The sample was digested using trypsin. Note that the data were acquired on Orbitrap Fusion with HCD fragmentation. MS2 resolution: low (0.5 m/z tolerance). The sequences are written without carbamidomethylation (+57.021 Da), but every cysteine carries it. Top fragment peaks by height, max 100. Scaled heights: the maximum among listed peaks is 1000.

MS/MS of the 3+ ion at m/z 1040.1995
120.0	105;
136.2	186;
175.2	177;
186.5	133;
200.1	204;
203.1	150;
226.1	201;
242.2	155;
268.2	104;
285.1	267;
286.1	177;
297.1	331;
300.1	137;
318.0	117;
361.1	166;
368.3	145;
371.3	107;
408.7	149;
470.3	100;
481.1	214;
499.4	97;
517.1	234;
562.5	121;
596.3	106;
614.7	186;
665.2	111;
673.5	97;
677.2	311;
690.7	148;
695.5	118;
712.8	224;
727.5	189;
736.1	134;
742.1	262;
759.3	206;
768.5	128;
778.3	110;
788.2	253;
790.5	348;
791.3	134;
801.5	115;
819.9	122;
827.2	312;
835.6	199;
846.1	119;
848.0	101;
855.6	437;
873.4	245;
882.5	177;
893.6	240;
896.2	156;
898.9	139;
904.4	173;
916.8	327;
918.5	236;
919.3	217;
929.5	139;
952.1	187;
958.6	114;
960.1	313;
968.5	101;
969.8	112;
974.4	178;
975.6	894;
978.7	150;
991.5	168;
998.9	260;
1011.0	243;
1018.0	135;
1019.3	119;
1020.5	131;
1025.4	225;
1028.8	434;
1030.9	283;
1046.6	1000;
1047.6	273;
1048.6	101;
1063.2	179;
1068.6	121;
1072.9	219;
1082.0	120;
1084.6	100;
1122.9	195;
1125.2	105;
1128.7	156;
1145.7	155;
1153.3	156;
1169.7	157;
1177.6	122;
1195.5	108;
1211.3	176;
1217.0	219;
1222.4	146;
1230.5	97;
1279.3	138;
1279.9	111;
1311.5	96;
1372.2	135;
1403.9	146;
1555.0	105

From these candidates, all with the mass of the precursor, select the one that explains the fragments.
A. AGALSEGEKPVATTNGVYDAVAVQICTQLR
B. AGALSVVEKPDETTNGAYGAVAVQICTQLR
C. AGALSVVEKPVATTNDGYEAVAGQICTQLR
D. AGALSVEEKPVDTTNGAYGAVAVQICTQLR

Which one? C, AGALSVVEKPVATTNDGYEAVAGQICTQLR. Matched b and y ions per candidate: 14 for A, 12 for B, 19 for C and 12 for D.

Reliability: 99%
Interpreted peaks: 136.2 [immonium Y], 175.2 [y1], 200.1 [b3], 499.4 [b6 or y4-H2O], 673.5 [y12²⁺], 677.2 [y5], 727.5 [b8], 768.5 [b16-H2O²⁺], 790.5 [y6], 855.6 [b9], 918.5 [y7], 952.1 [b19²⁺], 958.6 [y8-NH3], 975.6 [y8], 978.7 [b20-H2O²⁺], 998.9 [y18²⁺], 1046.6 [y9], 1047.6 [y9 isotope], 1072.9 [b22²⁺], 1145.7 [y10], 1403.9 [y26²⁺]